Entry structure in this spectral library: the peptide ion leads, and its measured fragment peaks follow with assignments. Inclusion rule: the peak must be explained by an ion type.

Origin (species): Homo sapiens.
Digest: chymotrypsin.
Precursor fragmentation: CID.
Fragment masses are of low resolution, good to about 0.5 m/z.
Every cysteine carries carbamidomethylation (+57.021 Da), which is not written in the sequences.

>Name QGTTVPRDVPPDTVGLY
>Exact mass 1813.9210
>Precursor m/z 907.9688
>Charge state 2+
(664.9, 89) <y12^2>
(714.6, 104) <y13^2>
(723.5, 256) <b7-NH3>
(732.5, 336) <b14^2>
(761.0, 327) <b15^2>
(764.4, 106) <y7>
(817.5, 888) <b16^2>
(843.5, 79) <y8-H2O>
(855.5, 197) <b8>
(856.6, 109) <b8+i>
(861.4, 999) <y8>
(862.4, 210) <y8+i>
(898.9, 387) <precursor-H2O^2>
(937.5, 430) <b9-NH3>
(954.5, 754) <b9>
(955.6, 183) <b9+i>
(1034.5, 101) <b10-NH3>
(1263.6, 80) <b12>
(1328.7, 506) <y12>
(1329.7, 126) <y12+i>
(1446.7, 85) <b14-NH3>
Probability correct: 99%

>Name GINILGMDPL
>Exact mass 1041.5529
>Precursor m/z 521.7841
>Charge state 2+
(229.2, 352) <y2>
(344.2, 696) <y3>
(370.2, 87) <a4>
(475.3, 129) <y4>
(494.2, 119) <b5-NH3>
(511.3, 677) <b5>
(532.2, 415) <y5>
(645.4, 403) <y6>
(699.4, 999) <b7>
(700.3, 203) <b7+i>
(814.4, 237) <b8>
Probability correct: 99%

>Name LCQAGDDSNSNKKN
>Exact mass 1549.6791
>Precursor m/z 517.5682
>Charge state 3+
(244.1, 90) <y2-NH3>
(252.2, 168) <y4^2>
(274.1, 248) <b2>
(396.3, 139) <y7^2>
(402.2, 68) <b3>
(454.0, 169) <y8^2>
(472.2, 91) <b9-H2O^2>
(473.3, 100) <b4>
(480.0, 218) <y13^3>
(481.5, 83) <b9^2>
(539.9, 196) <y10^2>
(575.4, 356) <y11^2>
(639.4, 999) <y12^2>
(710.0, 49) <b13^2>
(719.5, 330) <y13^2>
Probability correct: 99%

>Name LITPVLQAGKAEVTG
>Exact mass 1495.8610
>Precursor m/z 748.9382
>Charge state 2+
(328.3, 177) <b3>
(487.3, 96) <y10^2>
(524.4, 126) <b5>
(585.5, 999) <y12^2>
(604.5, 571) <y6>
(611.6, 290) <b12^2>
(619.5, 129) <b6-H2O>
(636.0, 820) <y13^2>
(637.5, 215) <b6>
(643.4, 106) <y7-H2O>
(660.9, 737) <b13^2>
(661.5, 819) <y7>
(711.6, 948) <b14^2>
(732.4, 396) <y8>
(740.0, 332) <precursor-H2O^2>
(765.5, 290) <b7>
(836.5, 200) <b8>
(843.4, 126) <y9-NH3>
(860.5, 268) <y9>
(973.6, 235) <y10>
(1021.6, 110) <b10>
(1092.7, 104) <b11>
(1169.7, 782) <y12>
(1170.6, 203) <y12+i>
(1221.7, 368) <b12>
(1222.7, 117) <b12+i>
(1270.7, 241) <y13>
(1320.8, 315) <b13>
(1321.8, 95) <b13+i>
Probability correct: 99%

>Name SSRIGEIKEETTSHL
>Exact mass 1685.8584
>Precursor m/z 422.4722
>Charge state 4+
(356.3, 215) <y3>
(444.3, 62) <b4>
(457.3, 374) <y4>
(458.3, 85) <y4+i>
(501.4, 75) <b5>
(505.2, 692) <y13^3>
(528.2, 399) <y14-H2O^3>
(534.2, 999) <y14^3>
(558.3, 64) <y5>
(622.5, 274) <y11^2>
(630.3, 119) <b6>
(743.4, 42) <b7>
Probability correct: 99%